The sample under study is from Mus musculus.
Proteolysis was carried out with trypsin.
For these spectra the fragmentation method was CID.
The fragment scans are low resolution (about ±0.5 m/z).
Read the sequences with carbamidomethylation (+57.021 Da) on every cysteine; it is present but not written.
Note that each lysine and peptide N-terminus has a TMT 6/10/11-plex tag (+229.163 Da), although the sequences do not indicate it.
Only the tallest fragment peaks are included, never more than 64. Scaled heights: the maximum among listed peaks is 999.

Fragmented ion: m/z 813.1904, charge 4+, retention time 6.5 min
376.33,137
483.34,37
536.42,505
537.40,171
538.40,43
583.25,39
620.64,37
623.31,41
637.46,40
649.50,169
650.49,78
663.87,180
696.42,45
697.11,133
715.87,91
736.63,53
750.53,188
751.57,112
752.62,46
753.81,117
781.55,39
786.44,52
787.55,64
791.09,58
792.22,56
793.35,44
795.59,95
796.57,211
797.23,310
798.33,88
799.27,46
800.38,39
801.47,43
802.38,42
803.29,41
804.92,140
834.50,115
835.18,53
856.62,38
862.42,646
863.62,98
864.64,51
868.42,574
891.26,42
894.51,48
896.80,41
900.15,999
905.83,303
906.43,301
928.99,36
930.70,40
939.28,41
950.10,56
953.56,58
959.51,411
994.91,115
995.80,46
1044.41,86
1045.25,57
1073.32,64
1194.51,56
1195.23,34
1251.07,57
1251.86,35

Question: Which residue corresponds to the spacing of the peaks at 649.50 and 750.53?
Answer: Observed 101.03, residue mass 101.05, matched to threonine (T).

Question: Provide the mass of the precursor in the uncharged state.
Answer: That works out to 3248.732 Da: (m/z − 1.00728) × 4.

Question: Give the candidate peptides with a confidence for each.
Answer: {"KAYWQVHMDQLEVGNELTLCK": "99%"}

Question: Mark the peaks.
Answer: 536.42 y(2) | 905.83 b(19)^3+ | 796.57 b(16)^3+ | 750.53 y(4) | 537.40 y(2) 13C | 649.50 y(3) | 376.33 y(1) | 753.81 b(15)^3+ | 834.50 b(17)^3+ | 994.91 b(12)^2+ | 751.57 y(4) 13C | 863.62 y(5) | 1044.41 b(13)^2+ | 650.49 y(3) 13C | 864.64 y(5) 13C